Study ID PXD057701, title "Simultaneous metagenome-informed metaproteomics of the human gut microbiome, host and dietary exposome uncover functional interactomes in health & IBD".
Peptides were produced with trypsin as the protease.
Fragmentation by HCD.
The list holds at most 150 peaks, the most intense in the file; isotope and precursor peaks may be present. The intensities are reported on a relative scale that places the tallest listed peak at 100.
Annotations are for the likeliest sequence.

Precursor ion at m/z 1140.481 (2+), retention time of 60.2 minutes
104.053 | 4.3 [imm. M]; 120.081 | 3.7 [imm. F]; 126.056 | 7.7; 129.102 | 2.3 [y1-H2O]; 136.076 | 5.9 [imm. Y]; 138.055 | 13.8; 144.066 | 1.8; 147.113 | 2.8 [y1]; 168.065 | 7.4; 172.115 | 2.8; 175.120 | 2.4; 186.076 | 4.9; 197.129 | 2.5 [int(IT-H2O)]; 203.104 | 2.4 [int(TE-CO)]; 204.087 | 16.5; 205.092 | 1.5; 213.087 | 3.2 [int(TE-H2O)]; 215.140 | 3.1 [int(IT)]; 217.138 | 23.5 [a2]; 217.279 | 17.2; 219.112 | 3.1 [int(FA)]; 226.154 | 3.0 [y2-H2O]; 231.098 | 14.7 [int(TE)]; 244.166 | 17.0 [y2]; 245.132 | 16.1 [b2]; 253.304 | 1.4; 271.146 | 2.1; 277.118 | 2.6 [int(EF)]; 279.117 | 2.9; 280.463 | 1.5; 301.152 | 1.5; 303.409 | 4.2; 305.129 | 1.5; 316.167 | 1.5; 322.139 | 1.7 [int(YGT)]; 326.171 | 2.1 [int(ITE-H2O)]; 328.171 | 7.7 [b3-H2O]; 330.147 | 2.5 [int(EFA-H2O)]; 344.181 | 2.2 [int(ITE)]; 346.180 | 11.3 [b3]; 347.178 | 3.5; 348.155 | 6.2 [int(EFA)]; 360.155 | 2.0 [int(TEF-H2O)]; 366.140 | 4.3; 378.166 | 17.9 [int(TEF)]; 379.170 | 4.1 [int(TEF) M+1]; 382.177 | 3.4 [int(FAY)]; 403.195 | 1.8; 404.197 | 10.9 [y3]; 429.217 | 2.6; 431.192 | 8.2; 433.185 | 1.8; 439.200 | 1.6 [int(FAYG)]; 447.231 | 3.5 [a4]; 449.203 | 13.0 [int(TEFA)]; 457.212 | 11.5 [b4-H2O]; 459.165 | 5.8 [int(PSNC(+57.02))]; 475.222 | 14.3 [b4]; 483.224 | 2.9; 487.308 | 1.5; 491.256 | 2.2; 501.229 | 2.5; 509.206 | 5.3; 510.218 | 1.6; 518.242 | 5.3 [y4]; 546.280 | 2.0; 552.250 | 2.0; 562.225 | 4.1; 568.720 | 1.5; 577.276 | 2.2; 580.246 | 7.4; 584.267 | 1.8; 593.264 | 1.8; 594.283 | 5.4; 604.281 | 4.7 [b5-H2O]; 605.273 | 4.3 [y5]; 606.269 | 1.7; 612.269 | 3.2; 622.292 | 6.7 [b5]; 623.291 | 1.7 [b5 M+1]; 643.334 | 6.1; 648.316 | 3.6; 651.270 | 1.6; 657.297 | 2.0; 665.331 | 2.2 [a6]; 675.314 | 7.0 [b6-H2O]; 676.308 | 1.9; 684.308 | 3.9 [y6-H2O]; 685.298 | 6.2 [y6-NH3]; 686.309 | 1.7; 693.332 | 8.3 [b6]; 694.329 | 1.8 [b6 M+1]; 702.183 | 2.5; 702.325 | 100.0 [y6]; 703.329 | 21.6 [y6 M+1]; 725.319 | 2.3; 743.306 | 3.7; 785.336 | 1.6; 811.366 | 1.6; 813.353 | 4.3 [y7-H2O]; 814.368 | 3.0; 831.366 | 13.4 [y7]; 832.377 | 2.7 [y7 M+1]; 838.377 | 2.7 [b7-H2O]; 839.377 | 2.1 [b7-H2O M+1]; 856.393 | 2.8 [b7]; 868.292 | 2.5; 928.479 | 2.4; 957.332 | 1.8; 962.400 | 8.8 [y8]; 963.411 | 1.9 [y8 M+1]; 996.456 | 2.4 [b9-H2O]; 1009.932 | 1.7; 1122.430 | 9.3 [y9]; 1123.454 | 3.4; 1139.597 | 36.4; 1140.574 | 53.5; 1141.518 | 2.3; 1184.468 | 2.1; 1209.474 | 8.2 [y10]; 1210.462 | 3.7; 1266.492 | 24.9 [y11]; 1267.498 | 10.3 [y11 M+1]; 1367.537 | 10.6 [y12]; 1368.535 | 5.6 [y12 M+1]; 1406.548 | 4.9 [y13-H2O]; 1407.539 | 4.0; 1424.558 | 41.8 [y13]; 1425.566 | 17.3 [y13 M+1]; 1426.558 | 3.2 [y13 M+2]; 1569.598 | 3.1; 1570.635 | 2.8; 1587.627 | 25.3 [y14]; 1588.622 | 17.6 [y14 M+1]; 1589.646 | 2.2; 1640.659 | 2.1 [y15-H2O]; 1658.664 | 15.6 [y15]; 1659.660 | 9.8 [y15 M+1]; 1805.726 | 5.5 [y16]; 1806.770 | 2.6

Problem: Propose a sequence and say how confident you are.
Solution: MITEFAYGTGSC(+57.02)MEPSNC(+57.02)PK (0.99)

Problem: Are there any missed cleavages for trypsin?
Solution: The peptide contains none.

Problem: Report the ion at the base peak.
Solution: Ion: y6. m/z: 702.325. Corresponds to the last 6 residues (PSNCPK), charge 1+.

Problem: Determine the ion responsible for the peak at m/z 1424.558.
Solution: Ion: y13. m/z: 1424.558. Corresponds to the last 13 residues (GTGSCMEPSNCPK), charge 1+.